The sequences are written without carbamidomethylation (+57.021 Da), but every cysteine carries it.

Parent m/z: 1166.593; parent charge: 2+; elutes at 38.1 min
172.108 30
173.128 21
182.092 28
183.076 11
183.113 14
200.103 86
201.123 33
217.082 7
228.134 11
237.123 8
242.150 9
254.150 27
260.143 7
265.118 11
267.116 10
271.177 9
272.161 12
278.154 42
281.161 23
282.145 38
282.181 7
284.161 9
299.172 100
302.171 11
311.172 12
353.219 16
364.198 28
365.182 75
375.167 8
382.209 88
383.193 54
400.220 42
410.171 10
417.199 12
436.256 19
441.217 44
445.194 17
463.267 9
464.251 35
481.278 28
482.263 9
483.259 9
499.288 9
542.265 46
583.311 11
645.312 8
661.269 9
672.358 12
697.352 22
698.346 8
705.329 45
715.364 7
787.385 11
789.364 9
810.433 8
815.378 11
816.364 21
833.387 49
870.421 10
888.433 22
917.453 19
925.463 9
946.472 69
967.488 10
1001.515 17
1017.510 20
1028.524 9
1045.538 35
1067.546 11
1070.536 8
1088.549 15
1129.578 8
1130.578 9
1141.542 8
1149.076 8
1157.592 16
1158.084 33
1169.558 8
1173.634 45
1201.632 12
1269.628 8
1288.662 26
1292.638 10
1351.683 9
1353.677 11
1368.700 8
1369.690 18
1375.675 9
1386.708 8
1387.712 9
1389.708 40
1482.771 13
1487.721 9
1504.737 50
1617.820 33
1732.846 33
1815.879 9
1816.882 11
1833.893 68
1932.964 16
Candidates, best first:
1) QAVTVTDLDTDKVIQYTYMK - very strong
Mods: none | Calculated monoisotopic mass: 2331.1668 Da | Share of listed intensity explained: 77% | Bond coverage: 17 of 19 | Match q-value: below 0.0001 | Protein: Hypothetical lipoprotein (Fjoh_3502, A5FE60) | Residues: 56-75 | Organism: Flavobacterium johnsoniae | Observed mass: 2331.171 Da | Order not fixed by the main ion series: Q1-A2, M19-K20
Identified fragments: 299.172 b3 | 382.209 b4-H2O | 200.103 b2 | 946.472 y7 | 1833.893 y15 | 383.193 b4-NH3 | 1504.737 y12 | 833.387 y6 | 542.265 y4 | 705.329 y5 | 1173.634 y9 | 441.217 y3 | 400.220 b4 | 278.154 y2 | 1389.708 y11 | 282.145 b3-NH3 | 1045.538 y8 | 1732.846 y14 | 1617.820 y13 | 201.123 VT internal | 1158.084 p-NH3(2+) | 172.108 a2 | 481.278 b5-H2O | 182.092 b2-H2O | 254.150 AVT-H2O internal | 1288.662 y10 | 281.161 b3-H2O | 697.352 b7-H2O | 173.128 VT-CO internal | 816.364 y6-NH3 | 1017.510 y17(2+) | 917.453 y15(2+) | 1369.690 b13-NH3 | 445.194 TDLD internal | 1932.964 y16 | 1157.592 p-H2O(2+) | 183.113 VT-H2O internal | 1482.771 b14-NH3 | 417.199 TVTD internal | 272.161 AVT internal | 583.311 b6-NH3 | 302.171 TVT internal | 183.076 b2-NH3 | 815.378 y6-H2O | 265.118 YT internal | 1816.882 y15-NH3 | 482.263 b5-NH3 | 499.288 b5 | 925.463 b9-H2O | 1487.721 y12-NH3 | 271.177 a3 | 284.161 TVT-H2O internal | 1387.712 b13 13C | 242.150 IQ internal | 1815.879 y15-H2O | 1141.542 b11-H2O | 810.433 b8-H2O | 1386.708 b13 | 237.123 YT-CO internal | 1368.700 b13-H2O | 1269.628 b12-H2O | 260.143 y2-H2O | 715.364 b7 | 217.082 TD internal

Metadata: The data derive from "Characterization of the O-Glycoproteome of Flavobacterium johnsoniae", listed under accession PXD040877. The sample originates from Flavobacterium johnsoniae UW101. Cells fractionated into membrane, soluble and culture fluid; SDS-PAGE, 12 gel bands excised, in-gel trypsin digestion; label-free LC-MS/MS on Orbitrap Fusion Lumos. Sample details: strain: UW101; extract: SDS-PAGE gel bands, trypsin digest. The proteins underwent trypsin digestion. Mass spectrometer: Orbitrap Fusion Lumos.